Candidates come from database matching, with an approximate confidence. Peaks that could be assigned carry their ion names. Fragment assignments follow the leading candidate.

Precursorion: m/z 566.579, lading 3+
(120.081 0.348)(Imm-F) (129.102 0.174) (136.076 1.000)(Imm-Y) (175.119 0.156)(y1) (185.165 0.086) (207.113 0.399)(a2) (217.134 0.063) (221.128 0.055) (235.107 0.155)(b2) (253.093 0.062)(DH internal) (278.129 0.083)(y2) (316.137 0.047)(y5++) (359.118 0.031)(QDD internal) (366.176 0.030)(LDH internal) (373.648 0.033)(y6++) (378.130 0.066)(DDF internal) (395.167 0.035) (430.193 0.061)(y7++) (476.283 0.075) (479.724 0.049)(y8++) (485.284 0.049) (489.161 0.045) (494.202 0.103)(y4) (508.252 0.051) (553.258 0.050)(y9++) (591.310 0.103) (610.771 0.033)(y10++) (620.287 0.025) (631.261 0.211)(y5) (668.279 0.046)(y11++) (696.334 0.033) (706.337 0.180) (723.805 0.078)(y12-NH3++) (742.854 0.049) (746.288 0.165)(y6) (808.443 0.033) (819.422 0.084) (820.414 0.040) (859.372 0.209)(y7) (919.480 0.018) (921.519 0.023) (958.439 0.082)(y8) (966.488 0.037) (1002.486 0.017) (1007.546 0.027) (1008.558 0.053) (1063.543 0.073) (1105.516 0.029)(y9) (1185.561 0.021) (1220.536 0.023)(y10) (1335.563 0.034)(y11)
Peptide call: YAQDDFVLDHSECR - very high
Modifications: none
Theoretical neutral mass: 1696.7151 Da
Explained intensity: 71%
Bonds covered: 11 of 13
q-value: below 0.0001
Observed mass: 1696.715 Da
Residues whose order the peaks leave open: Y1-A2, S11-E12
Looks chimeric with: AADHLKPFLDDSTLR (3+, m/z 566.97): b4 395.167, y4 476.283, b5 508.252, y5 591.310, y6 706.337, y7 819.422, y8 966.488, y9 1063.543

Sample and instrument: Organism of origin: Mus musculus. Sample conditions: material: nuclear extract; extract: GFP-trap immunoprecipitate. Enzymatic digestion was performed using trypsin. Note that the data were acquired on Q Exactive HF-X with HCD fragmentation.